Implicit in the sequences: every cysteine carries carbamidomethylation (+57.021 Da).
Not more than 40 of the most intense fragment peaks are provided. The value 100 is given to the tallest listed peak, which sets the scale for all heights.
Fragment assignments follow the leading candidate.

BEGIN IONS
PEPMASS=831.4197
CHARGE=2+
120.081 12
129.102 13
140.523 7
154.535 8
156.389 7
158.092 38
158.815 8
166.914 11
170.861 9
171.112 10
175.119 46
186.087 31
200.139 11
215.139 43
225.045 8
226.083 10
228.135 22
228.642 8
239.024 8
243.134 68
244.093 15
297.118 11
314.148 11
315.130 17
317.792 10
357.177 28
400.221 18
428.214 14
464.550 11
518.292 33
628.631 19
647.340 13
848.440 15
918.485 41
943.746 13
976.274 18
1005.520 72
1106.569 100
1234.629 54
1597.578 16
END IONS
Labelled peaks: {"y1-NH3": 158.092, "y1": 175.119, "int NA": 186.087, "a2": 215.139, "int EN-H2O": 226.083, "b2": 243.134, "int EN": 244.093, "int ENA-H2O": 297.118, "int NAQ": 314.148, "int ENA": 315.130, "b3": 357.177, "y3-NH3": 400.221, "b4": 428.214, "y4": 518.292, "y5": 647.340, "y8": 918.485, "y9": 1005.520, "y10": 1106.569, "y11": 1234.629}
Match: IENAQTSASLETLER (99%)
Modifications: none | Precursor mass error: -1.2 ppm | Source protein: Transcriptional regulator, XRE family with cupin sensor domain (Synpcc7942_2038, Q31LK1) | Protein positions: 57-71 | Residues whose order the peaks leave open: I1-E2, A8-L10, T12-E14

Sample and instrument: This sample is of Synechococcus elongatus PCC 7942 = FACHB-805 origin. Sample conditions: strain: PCC 7942; material: cells; genotype: sucrose export strain (CscB-SPS); extract: streptavidin-enriched biotinylated proteins; comparison: ManS-APEX2 bait versus parent strain without fusion. For digestion, trypsin was used. Mass spectrometer: Q Exactive. Multiply charged fragments may be listed at their singly charged m/z, since the data were charge-deconvoluted.